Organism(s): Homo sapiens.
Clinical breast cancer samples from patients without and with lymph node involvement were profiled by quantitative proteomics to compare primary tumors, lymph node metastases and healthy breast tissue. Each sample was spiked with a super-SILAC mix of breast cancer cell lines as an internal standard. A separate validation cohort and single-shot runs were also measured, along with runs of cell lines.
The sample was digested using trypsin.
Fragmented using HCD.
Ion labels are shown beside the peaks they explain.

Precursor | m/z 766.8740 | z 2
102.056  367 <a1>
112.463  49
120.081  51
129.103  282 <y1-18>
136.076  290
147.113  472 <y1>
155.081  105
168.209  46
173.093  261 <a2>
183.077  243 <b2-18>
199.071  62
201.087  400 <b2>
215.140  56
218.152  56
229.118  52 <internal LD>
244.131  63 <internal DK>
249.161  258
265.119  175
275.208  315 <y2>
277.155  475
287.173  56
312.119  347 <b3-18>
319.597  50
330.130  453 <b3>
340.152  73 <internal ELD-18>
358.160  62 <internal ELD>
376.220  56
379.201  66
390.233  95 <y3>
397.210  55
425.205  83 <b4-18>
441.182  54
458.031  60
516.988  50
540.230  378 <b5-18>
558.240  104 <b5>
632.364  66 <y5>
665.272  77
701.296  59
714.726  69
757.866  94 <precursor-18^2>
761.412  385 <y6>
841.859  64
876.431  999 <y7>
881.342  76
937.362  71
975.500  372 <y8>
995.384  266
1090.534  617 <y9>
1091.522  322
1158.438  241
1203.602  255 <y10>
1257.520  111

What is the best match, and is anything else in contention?
EAELDVN[Deamidated]EELDKK
Estimated probability: 0.99

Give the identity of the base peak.
The signal at m/z 876.431 is annotated y7: the last 7 residues (NEELDKK), charge 1+.